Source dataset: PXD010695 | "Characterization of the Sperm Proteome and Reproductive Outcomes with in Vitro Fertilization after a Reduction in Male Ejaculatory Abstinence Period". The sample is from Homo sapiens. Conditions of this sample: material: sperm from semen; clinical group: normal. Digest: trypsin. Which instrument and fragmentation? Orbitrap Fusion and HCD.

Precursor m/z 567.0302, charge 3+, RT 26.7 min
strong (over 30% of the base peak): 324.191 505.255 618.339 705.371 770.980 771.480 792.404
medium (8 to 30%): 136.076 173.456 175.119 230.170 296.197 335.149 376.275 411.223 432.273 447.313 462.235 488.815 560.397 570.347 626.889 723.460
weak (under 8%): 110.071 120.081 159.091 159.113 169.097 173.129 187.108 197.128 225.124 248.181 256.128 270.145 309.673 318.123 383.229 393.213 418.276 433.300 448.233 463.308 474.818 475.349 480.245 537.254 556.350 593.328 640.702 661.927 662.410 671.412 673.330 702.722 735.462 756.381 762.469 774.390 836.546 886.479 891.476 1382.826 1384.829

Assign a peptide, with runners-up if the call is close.
[TMT6plex]-FK[TMT6plex]ELYLAK[TMT6plex] - 0.99

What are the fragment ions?
| m/z | ion |
|---|---|
| 120.081 | immonium F |
| 136.076 | immonium Y |
| 230.170 | whole tag |
| 376.275 | y1 |
| 432.273 | b3²⁺ |
| 447.313 | y2 |
| 488.815 | b4²⁺ |
| 560.397 | y3 |
| 570.347 | b5²⁺ |
| 626.889 | b6²⁺ |
| 661.927 | y7²⁺ |
| 662.410 | b7²⁺ |
| 723.460 | y4 |
| 836.546 | y5 |

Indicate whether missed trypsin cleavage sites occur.
Yes: after K2 (1 in all).

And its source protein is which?
Rab GTPase-binding effector protein 1 (RABEP1, Q15276), residues 46 to 53.

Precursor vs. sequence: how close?
Against the calculated m/z of 567.0302, the error is -0.1 ppm.

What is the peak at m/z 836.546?
At m/z 836.546: y5, corresponding to the last 5 residues (LYLAK), charge 1+.